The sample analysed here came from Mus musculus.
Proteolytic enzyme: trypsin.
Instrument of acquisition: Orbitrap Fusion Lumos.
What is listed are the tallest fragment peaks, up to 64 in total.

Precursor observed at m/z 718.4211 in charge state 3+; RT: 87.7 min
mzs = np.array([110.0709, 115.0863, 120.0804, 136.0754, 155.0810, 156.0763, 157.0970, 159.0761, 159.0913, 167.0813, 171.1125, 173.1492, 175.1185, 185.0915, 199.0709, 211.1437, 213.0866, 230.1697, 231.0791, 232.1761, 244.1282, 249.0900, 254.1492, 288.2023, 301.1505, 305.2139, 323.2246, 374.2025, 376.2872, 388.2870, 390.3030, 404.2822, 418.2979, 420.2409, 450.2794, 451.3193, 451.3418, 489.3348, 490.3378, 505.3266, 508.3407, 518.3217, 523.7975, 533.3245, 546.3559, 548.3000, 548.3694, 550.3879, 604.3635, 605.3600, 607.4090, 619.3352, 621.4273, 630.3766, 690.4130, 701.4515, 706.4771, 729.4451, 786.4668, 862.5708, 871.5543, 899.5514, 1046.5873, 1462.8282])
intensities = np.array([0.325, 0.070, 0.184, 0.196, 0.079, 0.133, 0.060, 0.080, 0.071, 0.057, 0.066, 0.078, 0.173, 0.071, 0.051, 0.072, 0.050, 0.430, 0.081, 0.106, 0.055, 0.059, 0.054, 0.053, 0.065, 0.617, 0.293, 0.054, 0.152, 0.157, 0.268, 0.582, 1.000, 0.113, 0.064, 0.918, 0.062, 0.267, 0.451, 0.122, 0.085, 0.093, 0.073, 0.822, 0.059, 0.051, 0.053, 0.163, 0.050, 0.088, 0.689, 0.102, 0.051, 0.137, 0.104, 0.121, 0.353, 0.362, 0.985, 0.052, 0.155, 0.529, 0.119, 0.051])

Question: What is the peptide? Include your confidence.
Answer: (tmtpro)-VEPVGLM(ox)TGSGVVGVK(tmtpro), confident, 99%

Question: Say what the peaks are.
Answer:
157.0970	int. VG
159.0761	int. TG
171.1125	int. GL
231.0791	int. M(ox)T-H2O
244.1282	int. SGV
249.0900	int. M(ox)T
254.1492	int. PVG
301.1505	int. GSGV
305.2139	whole tag
376.2872	a1
404.2822	b1
451.3193	y1
505.3266	a2
533.3245	b2
550.3879	y2
607.4090	y3
630.3766	b3
701.4515	a4
706.4771	y4
729.4451	b4
786.4668	b5
862.5708	y6
871.5543	a6
899.5514	b6
1046.5873	b7

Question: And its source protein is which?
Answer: Multifunctional protein CAD (Cad, B2RQC6), residues 1247 to 1262.

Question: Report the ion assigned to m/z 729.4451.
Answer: Ion b4 is the peak at m/z 729.4451: the first 4 residues (VEPV), charge 1+.